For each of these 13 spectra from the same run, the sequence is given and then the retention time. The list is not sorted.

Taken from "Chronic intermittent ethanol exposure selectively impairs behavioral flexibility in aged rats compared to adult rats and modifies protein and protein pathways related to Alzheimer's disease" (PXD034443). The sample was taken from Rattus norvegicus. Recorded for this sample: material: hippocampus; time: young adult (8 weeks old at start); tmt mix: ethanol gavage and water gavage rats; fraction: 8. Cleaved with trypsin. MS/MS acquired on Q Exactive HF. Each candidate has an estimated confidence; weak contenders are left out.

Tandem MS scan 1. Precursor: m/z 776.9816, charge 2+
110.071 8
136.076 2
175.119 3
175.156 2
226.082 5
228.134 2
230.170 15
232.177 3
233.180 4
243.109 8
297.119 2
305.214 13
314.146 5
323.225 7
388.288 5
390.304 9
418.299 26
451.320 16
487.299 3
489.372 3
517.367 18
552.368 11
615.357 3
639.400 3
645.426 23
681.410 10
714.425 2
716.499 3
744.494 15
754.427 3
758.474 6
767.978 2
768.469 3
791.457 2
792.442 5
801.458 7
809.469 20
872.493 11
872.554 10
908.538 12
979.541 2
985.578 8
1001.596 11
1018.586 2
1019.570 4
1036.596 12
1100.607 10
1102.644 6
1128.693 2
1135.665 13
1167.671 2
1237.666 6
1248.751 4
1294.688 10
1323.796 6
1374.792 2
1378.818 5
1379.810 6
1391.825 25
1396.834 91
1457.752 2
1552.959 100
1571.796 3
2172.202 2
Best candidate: [+304.2071]-LVQVQETK[+304.2071]
Reliability: firm, 99%
Peak assignments: y1 = 451.320, y2 = 552.368, y3 = 681.410, y4 = 809.469, y5 = 908.538, y6 = 1036.596, y7 = 1135.665, b1 = 418.299, b2 = 517.367, b3 = 645.426, b4 = 744.494, b5 = 872.554, b6 = 1001.596, b7 = 1102.644, y4-H2O = 791.457, y4-NH3 = 792.442, y6-H2O = 1018.586, y6-NH3 = 1019.570, a1 = 390.304, a2 = 489.372, a4 = 716.499, prec-H2O(2+) = 767.978, prec-NH3(2+) = 768.469, prec = 1552.959, intact tag = 305.214
RT: 63.5 min

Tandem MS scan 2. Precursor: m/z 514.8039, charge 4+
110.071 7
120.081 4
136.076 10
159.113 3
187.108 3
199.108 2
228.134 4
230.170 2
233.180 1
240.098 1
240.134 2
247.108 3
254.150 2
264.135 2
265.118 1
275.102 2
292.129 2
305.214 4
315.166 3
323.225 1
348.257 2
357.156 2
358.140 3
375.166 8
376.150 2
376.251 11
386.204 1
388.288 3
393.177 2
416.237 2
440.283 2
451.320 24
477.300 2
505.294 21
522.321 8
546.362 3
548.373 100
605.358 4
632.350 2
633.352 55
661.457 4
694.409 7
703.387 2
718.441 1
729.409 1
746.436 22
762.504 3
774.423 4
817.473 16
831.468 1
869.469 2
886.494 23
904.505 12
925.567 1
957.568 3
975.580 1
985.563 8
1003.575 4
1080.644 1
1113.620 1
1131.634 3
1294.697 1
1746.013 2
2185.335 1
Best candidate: [+304.2071]-AEQLASVQYTLPK[+304.2071]
Reliability: firm, 99%
Peak assignments: y1 = 451.320, y2 = 548.373, y3 = 661.457, y4 = 762.504, y5 = 925.567, b1 = 376.251, b2 = 505.294, b3 = 633.352, b4 = 746.436, b5 = 817.473, b6 = 904.505, b7 = 1003.575, b8 = 1131.634, b9 = 1294.697, b4-NH3 = 729.409, b6-H2O = 886.494, b7-H2O = 985.563, b8-H2O = 1113.620, a1 = 348.257, a2 = 477.300, a3 = 605.358, a4 = 718.441, a7 = 975.580, SV-CO internal = 159.113, SV internal = 187.108, VQ internal = 228.134, YT-H2O internal = 247.108, QY-CO internal = 264.135, YT internal = 265.118, QY internal = 292.129, SVQ internal = 315.166, QYT-H2O internal = 375.166, ASVQ internal = 386.204, QYT internal = 393.177, Imm-Y = 136.076, intact tag = 305.214
RT: 84.5 min

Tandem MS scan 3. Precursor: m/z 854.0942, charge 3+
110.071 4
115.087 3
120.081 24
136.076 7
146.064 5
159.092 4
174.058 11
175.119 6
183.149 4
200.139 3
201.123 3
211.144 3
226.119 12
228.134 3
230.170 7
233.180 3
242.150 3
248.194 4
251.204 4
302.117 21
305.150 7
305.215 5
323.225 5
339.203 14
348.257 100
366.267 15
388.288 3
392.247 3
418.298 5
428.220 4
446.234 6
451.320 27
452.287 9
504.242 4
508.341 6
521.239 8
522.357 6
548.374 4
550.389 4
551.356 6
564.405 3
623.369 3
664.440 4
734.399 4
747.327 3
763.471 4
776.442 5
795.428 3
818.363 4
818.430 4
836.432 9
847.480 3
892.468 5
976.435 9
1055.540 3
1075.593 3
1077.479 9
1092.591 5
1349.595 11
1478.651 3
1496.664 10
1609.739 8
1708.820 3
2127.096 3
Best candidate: [+42.0106]-MQVPQLLVLFGSQTGTAQDEAER
Reliability: firm, 99%
Peak assignments: y1 = 175.119, y4 = 504.242, y6 = 747.327, y7 = 818.363, y9 = 976.435, y10 = 1077.479, y13 = 1349.595, y14 = 1496.664, y15 = 1609.739, y16 = 1708.820, b1 = 174.058, b2 = 302.117, y14-H2O = 1478.651, a1 = 146.064, PQL internal = 339.203, PQLL internal = 452.287, PQLLV internal = 551.356, PQLLVL internal = 664.440, Imm-F = 120.081
RT: 108.7 min

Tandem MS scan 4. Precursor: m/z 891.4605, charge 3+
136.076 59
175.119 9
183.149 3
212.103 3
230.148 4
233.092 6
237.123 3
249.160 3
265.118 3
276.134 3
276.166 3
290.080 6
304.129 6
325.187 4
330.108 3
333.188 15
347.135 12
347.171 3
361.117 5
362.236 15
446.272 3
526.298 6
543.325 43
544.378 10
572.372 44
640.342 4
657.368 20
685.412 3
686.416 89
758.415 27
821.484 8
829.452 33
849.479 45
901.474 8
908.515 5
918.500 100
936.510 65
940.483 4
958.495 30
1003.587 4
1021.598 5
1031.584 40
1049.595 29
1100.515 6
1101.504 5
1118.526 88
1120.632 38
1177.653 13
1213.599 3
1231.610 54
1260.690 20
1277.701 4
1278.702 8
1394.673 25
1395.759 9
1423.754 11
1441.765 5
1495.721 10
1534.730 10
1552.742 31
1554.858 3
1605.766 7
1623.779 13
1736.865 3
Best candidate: [+304.2071]-GPINYSLAGTYIC[+57.0215]EATNPIGTR
Reliability: firm, 99%
Peak assignments: y1 = 175.119, y2 = 276.166, y3 = 333.188, y4 = 446.272, y5 = 543.325, y6 = 657.368, y7 = 758.415, y8 = 829.452, y9 = 958.495, y10 = 1118.526, y11 = 1231.610, y12 = 1394.673, y13 = 1495.721, y14 = 1552.742, y15 = 1623.779, y16 = 1736.865, b1 = 362.236, b3 = 572.372, b4 = 686.416, b5 = 849.479, b6 = 936.510, b7 = 1049.595, b8 = 1120.632, b9 = 1177.653, b10 = 1278.702, b11 = 1441.765, b12 = 1554.858, y5-NH3 = 526.298, y6-NH3 = 640.342, y9-H2O = 940.483, y10-H2O = 1100.515, y10-NH3 = 1101.504, y11-H2O = 1213.599, y14-H2O = 1534.730, y15-H2O = 1605.766, b6-H2O = 918.500, b7-H2O = 1031.584, b10-H2O = 1260.690, b11-H2O = 1423.754, a3 = 544.378, a5 = 821.484, a6 = 908.515, a7 = 1021.598, NP internal = 212.103, TY-CO internal = 237.123, TY internal = 265.118, C[+57.0215]E internal = 290.080, PIN internal = 325.187, C[+57.0215]EA internal = 361.117, Imm-Y = 136.076
RT: 97.1 min

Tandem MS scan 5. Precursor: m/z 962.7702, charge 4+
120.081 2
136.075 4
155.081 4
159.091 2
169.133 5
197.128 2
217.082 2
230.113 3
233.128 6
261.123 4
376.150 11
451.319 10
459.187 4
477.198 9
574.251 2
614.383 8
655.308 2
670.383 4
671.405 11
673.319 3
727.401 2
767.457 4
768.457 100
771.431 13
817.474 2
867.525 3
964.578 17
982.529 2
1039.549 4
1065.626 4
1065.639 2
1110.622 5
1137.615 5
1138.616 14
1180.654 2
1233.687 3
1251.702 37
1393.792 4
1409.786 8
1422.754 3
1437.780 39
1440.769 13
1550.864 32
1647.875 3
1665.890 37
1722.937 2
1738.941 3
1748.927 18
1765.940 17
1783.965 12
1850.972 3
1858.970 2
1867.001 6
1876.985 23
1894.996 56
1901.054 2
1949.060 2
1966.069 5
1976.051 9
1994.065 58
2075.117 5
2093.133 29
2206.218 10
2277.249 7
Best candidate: [+304.2071]-VEHTPNGVLWLDTQVVLAMPYDTPVPGYK[+304.2071]
Reliability: firm, 99%
Peak assignments: y1 = 451.319, y2 = 614.383, y3 = 671.405, y4 = 768.457, y5 = 867.525, y6 = 964.578, y7 = 1065.626, y8 = 1180.654, y10 = 1440.769, b3 = 670.383, b4 = 771.431, b6 = 982.529, b7 = 1039.549, b8 = 1138.616, b9 = 1251.702, b10 = 1437.780, b11 = 1550.864, b12 = 1665.890, b14 = 1894.996, b15 = 1994.065, b16 = 2093.133, b17 = 2206.218, b18 = 2277.249, y10-H2O = 1422.754, b9-H2O = 1233.687, b12-H2O = 1647.875, b13-H2O = 1748.927, b14-H2O = 1876.985, b15-H2O = 1976.051, b16-H2O = 2075.117, a8 = 1110.622, a10 = 1409.786, a14 = 1867.001, a15 = 1966.069, PG internal = 155.081, PV-CO internal = 169.133, PV internal = 197.128, DT internal = 217.082, TQ internal = 230.113, PY-CO internal = 233.128, PY internal = 261.123, PYD internal = 376.150, PYDT internal = 477.198, PYDTP internal = 574.251, PYDTPV internal = 673.319, Imm-Y = 136.075, Imm-W = 159.091
RT: 105.6 min

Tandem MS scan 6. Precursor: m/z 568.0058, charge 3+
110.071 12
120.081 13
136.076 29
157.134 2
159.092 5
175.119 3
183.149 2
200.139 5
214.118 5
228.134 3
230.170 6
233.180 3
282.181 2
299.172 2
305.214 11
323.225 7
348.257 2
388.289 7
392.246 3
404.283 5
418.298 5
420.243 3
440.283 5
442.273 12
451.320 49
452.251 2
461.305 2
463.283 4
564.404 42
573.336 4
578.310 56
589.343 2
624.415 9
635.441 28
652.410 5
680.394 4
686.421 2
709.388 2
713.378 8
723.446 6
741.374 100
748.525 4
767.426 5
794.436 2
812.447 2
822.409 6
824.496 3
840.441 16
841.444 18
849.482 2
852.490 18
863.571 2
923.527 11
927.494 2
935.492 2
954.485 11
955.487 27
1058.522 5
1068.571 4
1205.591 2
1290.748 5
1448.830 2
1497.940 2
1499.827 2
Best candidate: [+304.2071]-SADYVNLALK[+304.2071]
Reliability: firm, 99%
Peak assignments: y1 = 451.320, y2 = 564.404, y3 = 635.441, y4 = 748.525, b1 = 392.246, b2 = 463.283, b3 = 578.310, b4 = 741.374, b5 = 840.441, b6 = 954.485, a4 = 713.378, a5 = 812.447, NL-CO internal = 200.139, VN internal = 214.118, NL internal = 228.134, NLA internal = 299.172, Imm-Y = 136.076, intact tag = 305.214, b5 iso1 = 841.444
RT: 83.6 min

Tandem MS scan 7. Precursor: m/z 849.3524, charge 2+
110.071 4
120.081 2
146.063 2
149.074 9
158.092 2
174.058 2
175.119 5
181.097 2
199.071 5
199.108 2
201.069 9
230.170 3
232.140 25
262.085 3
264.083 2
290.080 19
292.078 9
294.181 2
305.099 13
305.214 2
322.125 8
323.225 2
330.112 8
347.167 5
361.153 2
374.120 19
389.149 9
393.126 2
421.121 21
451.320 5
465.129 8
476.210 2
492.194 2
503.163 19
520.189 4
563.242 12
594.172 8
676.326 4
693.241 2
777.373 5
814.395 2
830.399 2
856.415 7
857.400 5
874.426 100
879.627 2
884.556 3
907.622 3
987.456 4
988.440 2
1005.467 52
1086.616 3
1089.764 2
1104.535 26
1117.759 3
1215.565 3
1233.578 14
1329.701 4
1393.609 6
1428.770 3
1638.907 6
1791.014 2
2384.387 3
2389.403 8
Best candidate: [+42.0106]-MMC[+57.0215]EVMPTISEDGR
Reliability: firm, 99%
Peak assignments: y1 = 175.119, y2 = 232.140, y3 = 347.167, y4 = 476.210, y5 = 563.242, y6 = 676.326, y7 = 777.373, y8 = 874.426, y9 = 1005.467, y10 = 1104.535, y11 = 1233.578, y12 = 1393.609, b1 = 174.058, b2 = 305.099, b3 = 465.129, b4 = 594.172, b5 = 693.241, y1-NH3 = 158.092, y8-H2O = 856.415, y8-NH3 = 857.400, y9-H2O = 987.456, y9-NH3 = 988.440, y11-H2O = 1215.565, a1 = 146.063, PT-H2O internal = 181.097, PT internal = 199.108, C[+57.0215]E-CO internal = 262.085, MC[+57.0215]-CO internal = 264.083, C[+57.0215]E internal = 290.080, MC[+57.0215] internal = 292.078, C[+57.0215]EV internal = 389.149, MC[+57.0215]E internal = 421.121, MC[+57.0215]EV internal = 520.189
RT: 100.7 min

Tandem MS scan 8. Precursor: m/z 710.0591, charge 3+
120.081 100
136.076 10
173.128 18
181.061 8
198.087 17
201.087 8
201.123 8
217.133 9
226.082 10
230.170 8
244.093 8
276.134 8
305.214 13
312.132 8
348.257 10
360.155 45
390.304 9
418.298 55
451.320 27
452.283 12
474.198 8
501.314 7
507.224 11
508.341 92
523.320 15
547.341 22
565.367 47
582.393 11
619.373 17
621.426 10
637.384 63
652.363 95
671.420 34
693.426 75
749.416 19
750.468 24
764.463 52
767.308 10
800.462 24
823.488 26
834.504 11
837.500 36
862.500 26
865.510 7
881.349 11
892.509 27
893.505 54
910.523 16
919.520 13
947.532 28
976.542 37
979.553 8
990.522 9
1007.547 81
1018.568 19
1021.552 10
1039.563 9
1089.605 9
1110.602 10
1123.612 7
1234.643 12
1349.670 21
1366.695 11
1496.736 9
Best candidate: [+304.2071]-LEYISEAAFEGLVNLR
Reliability: firm, 99%
Peak assignments: y4 = 501.314, y6 = 671.420, y7 = 800.462, y8 = 947.532, y9 = 1018.568, y10 = 1089.605, b1 = 418.298, b2 = 547.341, b4 = 823.488, b5 = 910.523, b6 = 1039.563, b7 = 1110.602, b5-H2O = 892.509, b6-H2O = 1021.552, a1 = 390.304, Imm-F = 120.081, Imm-Y = 136.076, intact tag = 305.214
RT: 106.9 min

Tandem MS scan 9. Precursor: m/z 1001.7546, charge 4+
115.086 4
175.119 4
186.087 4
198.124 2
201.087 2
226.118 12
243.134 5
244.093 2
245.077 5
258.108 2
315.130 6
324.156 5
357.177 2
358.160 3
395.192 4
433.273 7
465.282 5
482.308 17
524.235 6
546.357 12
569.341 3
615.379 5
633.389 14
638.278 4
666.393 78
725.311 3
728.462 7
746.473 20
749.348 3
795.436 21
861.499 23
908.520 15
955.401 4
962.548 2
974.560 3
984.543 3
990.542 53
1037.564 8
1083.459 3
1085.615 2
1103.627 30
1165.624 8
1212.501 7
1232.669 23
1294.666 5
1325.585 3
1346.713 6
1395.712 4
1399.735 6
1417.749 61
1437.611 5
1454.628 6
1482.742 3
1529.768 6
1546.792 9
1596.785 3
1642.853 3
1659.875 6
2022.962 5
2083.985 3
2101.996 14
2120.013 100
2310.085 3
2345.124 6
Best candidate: [+304.2071]-QISIDELENAELPQPPEAENSTEQELEPSPPLR
Reliability: firm, 99%
Peak assignments: y1 = 175.119, y4 = 482.308, y5 = 569.341, y6 = 666.393, y7 = 795.436, y8 = 908.520, y9 = 1037.564, y10 = 1165.624, y11 = 1294.666, y12 = 1395.712, y13 = 1482.742, y14 = 1596.785, y18 = 2022.962, y19 = 2120.013, y21 = 2345.124, b1 = 433.273, b2 = 546.357, b3 = 633.389, b4 = 746.473, b5 = 861.499, b6 = 990.542, b7 = 1103.627, b8 = 1232.669, b9 = 1346.713, b10 = 1417.749, b11 = 1546.792, b12 = 1659.875, y4-NH3 = 465.282, y19-H2O = 2101.996, b3-H2O = 615.379, b4-H2O = 728.462, b7-H2O = 1085.615, b10-H2O = 1399.735, b11-NH3 = 1529.768, b12-NH3 = 1642.853, a6 = 962.548, NA internal = 186.087, PQ-CO internal = 198.124, AE internal = 201.087, PQ internal = 226.118, EL internal = 243.134, EN internal = 244.093, DE internal = 245.077, EQ internal = 258.108, ENA internal = 315.130, PPE internal = 324.156, LEN internal = 357.177, IDE internal = 358.160, PPEA internal = 395.192, PPEAE internal = 524.235, PPEAEN internal = 638.278
RT: 100.2 min

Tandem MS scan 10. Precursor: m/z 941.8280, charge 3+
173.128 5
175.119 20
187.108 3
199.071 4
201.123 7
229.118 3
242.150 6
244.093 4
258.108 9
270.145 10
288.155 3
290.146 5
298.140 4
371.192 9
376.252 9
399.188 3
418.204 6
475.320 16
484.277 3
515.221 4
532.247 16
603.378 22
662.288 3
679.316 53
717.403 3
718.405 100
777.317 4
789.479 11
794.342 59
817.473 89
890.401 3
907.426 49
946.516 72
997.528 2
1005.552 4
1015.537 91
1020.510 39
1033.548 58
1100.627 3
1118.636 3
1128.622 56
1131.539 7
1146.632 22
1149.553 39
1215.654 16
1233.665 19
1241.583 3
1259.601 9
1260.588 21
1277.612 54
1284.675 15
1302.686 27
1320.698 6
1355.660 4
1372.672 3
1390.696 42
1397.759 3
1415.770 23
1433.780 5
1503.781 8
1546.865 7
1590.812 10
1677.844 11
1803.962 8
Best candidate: [+304.2071]-AVQDVESLSSLIQEILDFNQDR
Reliability: firm, 99%
Peak assignments: y1 = 175.119, y2 = 290.146, y3 = 418.204, y4 = 532.247, y5 = 679.316, y6 = 794.342, y7 = 907.426, y8 = 1020.510, y9 = 1149.553, y10 = 1277.612, y11 = 1390.696, y12 = 1503.781, y13 = 1590.812, y14 = 1677.844, b1 = 376.252, b2 = 475.320, b3 = 603.378, b4 = 718.405, b5 = 817.473, b6 = 946.516, b7 = 1033.548, b8 = 1146.632, b9 = 1233.665, b10 = 1320.698, b11 = 1433.780, b12 = 1546.865, b14 = 1803.962, y4-NH3 = 515.221, y5-NH3 = 662.288, y6-NH3 = 777.317, y7-NH3 = 890.401, y9-H2O = 1131.539, y10-H2O = 1259.601, y10-NH3 = 1260.588, b7-H2O = 1015.537, b8-H2O = 1128.622, b9-H2O = 1215.654, b10-H2O = 1302.686, b11-H2O = 1415.770, a5 = 789.479, a7 = 1005.552, a8 = 1118.636, SL-CO internal = 173.128, SL internal = 201.123, VE internal = 229.118, IQ internal = 242.150, QD internal = 244.093, QE internal = 258.108, SLS-H2O internal = 270.145, SLS internal = 288.155, IQE internal = 371.192, LIQE internal = 484.277
RT: 108.8 min

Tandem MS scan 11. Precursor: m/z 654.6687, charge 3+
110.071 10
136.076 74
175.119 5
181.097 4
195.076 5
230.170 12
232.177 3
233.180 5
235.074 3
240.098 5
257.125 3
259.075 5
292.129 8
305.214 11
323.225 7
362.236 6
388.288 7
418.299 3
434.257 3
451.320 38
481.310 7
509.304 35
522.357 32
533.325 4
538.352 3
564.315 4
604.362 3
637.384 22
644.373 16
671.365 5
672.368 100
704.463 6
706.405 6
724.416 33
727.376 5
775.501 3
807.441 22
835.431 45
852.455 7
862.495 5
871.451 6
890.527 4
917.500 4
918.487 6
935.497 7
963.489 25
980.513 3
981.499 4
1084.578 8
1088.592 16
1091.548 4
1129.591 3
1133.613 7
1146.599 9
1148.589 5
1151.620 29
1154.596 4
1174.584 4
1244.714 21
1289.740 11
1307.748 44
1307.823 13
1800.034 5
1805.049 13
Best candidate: [+304.2071]-GFYYQQM[+15.9949]SDAK[+304.2071]
Reliability: firm, 99%
Peak assignments: y1 = 451.320, y2 = 522.357, y3 = 637.384, y4 = 724.416, y5 = 871.451, b1 = 362.236, b2 = 509.304, b3 = 672.368, b4 = 835.431, b5 = 963.489, b6 = 1091.548, y4-H2O = 706.405, y6-H2O = 981.499, b7-CH4SO = 1174.584, a2 = 481.310, a3 = 644.373, a4 = 807.441, a5 = 935.497, M[+15.9949]S internal = 235.074, QQ internal = 257.125, YQ internal = 292.129, Imm-Y = 136.076, intact tag = 305.214
RT: 60.9 min

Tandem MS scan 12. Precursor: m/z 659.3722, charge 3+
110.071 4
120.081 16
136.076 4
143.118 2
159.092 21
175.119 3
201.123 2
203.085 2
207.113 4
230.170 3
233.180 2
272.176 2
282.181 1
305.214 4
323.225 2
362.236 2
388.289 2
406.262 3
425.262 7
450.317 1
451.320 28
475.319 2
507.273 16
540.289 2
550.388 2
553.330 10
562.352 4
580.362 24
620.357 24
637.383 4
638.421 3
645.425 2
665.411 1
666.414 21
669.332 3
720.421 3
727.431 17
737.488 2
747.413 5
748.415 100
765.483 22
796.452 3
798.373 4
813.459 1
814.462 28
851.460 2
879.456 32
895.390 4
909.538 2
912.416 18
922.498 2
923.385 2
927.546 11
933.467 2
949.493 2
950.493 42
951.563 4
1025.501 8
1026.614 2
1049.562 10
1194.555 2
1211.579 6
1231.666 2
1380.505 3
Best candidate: [+304.2071]-SDLQMAVLSFEK[+304.2071]
Reliability: firm, 99%
Peak assignments: y1 = 451.320, y2 = 580.362, y3 = 727.431, y4 = 814.462, y5 = 927.546, y6 = 1026.614, b2 = 507.273, b3 = 620.357, b4 = 748.415, b5 = 879.456, b6 = 950.493, b7 = 1049.562, y2-H2O = 562.352, y4-H2O = 796.452, y5-H2O = 909.538, b6-NH3 = 933.467, b9-H2O = 1231.666, a4 = 720.421, a5 = 851.460, a6 = 922.498, LS internal = 201.123, MA internal = 203.085, Imm-F = 120.081, intact tag = 305.214
Looks chimeric with: [+304.2071]-TFLVWINEEDHLR (3+), giving y1 = 175.119, y3 = 425.262, y4 = 540.289, b2 = 553.330, b3 = 666.414, y5 = 669.332, b4 = 765.483, y6 = 798.373, y7 = 912.416, b5 = 951.563, y8 = 1025.501, y9 = 1211.579
RT: 98.4 min

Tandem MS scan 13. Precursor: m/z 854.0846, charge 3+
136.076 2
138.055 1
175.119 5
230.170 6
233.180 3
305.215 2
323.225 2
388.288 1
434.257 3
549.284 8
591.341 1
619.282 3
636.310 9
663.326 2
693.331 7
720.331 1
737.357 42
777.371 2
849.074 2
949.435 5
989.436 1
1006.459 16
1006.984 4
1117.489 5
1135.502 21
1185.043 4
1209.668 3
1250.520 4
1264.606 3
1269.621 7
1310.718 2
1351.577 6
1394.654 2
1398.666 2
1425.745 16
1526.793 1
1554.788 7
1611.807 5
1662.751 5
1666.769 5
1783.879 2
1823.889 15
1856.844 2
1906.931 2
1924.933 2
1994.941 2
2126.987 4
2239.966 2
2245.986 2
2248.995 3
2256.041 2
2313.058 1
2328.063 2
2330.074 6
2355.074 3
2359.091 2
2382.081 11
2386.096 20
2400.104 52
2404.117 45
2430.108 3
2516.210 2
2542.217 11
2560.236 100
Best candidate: [+304.2071]-EDNNK[+304.2071]TDEGPDTPSYNR
Reliability: firm, 99%
Peak assignments: y1 = 175.119, y5 = 636.310, y6 = 737.357, y8 = 949.435, y9 = 1006.459, y10 = 1135.502, y11 = 1250.520, y12 = 1351.577, y13 = 1783.879, y16 = 2126.987, b1 = 434.257, b2 = 549.284, b3 = 663.326, b4 = 777.371, b5 = 1209.668, b6 = 1310.718, b7 = 1425.745, b8 = 1554.788, b9 = 1611.807, b11 = 1823.889, b12 = 1924.933, y5-NH3 = 619.282, y6-NH3 = 720.331, y9-NH3 = 989.436, y10-H2O = 1117.489, y15-NH3 = 1994.941, b12-H2O = 1906.931, b16-NH3(2+) = 1185.043, a8 = 1526.793, prec = 2560.236, Imm-Y = 136.076, intact tag = 305.215
RT: 37.4 min